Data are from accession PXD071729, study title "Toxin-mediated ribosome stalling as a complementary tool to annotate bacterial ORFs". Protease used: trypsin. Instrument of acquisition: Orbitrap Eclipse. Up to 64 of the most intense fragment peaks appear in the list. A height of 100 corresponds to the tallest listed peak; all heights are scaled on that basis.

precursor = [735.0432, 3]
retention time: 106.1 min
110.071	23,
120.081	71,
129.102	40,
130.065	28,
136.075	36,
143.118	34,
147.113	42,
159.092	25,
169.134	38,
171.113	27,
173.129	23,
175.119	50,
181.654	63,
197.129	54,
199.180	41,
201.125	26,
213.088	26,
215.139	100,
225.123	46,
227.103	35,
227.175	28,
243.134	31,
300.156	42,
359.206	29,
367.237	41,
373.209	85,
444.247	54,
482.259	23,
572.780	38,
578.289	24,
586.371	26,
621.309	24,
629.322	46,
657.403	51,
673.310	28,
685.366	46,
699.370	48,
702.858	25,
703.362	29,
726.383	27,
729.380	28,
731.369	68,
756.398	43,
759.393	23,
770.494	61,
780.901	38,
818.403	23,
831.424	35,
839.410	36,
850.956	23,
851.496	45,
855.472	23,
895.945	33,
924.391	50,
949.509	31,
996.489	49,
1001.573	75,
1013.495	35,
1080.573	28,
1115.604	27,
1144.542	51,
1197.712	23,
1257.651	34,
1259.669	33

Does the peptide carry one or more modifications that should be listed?
Modified: yes (oxidation on M12).

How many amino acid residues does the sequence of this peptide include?
A total of 20 residues.

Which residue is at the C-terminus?
Lysine, i.e. K.

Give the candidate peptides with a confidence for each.
- ELGLETVGFLMM(+15.99)AHTIAPEK	95%

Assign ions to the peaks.
110.071 imm. H | 120.081 imm. F | 129.102 y1-H2O | 147.113 y1 | 215.139 a2 | 225.123 b2-H2O | 243.134 b2 | 300.156 b3 | 373.209 y3 | 444.247 y4 | 572.780 y10(2+) | 629.322 y11(2+) | 699.370 y13-CH4SO(2+) | 702.858 y12(2+) | 703.362 y12(2+)+i | 731.369 y13(2+) | 780.901 y14(2+) | 831.424 y15(2+) | 895.945 y16(2+) | 949.509 y9-CH4SO | 996.489 y9-NH3 | 1144.542 y10

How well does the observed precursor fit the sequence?
Error in ppm: +0.6 (calculated m/z 735.0428).